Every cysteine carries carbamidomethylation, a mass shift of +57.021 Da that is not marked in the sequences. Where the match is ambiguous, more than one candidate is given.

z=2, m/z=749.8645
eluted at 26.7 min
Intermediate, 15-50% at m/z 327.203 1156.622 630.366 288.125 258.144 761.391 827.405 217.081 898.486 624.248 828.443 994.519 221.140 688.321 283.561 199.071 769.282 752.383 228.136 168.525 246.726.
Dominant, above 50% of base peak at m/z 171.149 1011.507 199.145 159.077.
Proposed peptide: TGESLSYMNQIQK (confidence 90%)
Matched intensity: 25% | Backbone bonds with an ion: 4 of 12 | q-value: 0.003 | Observed mass: 1497.714 Da | Residues whose order the peaks leave open: T1-G2, E3-L5, S6-Y7, N9-K13
Fragment matches: b2 (159.077) | y2-NH3 (258.144) | y5 (630.366) | y6 (761.391) | y8 (1011.507)

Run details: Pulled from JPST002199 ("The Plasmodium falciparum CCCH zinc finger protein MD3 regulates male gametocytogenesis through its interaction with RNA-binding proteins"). The protease here was trypsin. The peptide ions were fragmented by HCD.